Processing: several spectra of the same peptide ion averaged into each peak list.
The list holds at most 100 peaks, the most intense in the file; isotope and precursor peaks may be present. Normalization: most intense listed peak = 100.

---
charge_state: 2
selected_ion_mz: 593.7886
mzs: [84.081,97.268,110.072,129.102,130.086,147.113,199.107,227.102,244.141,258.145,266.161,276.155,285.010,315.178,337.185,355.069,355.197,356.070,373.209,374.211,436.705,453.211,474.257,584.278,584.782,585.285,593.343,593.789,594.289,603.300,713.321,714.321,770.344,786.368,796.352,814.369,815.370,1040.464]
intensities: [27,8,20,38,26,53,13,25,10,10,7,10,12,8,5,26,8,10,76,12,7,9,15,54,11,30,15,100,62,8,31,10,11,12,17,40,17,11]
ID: SRAPGDETPEK, probability 99%
PTMs: none | Formula: C48H79N15O20 | Calculated mass: 1185.5626 Da | Intensity explained: 84% | Backbone bonds with an ion: 7 of 10 | From protein: Uncharacterized tRNA/rRNA methyltransferase YfiF (yfiF, P0AGJ5)
Ions assigned: 84.08 [imm. K-NH3], 129.10 [y1-H2O], 130.09 [y1-NH3], 147.11 [y1], 199.11 [internal TP], 227.10 [internal PE], 244.14 [b2], 258.15 [y2-H2O], 276.16 [y2], 315.18 [b3], 355.20 [y3-H2O], 373.21 [y3], 374.21 [y3 isotope], 436.71 [y8²⁺], 474.26 [y4], 584.28 [b6], 585.29 [b6 isotope], 593.79 [p²⁺], 594.29 [p²⁺ isotope], 603.30 [y5], 713.32 [b7], 714.32 [b7 isotope], 786.37 [a8], 796.35 [b8-H2O], 814.37 [b8], 815.37 [b8 isotope], 1040.46 [b10]

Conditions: This one is from Escherichia coli. Acquired with HCD fragmentation.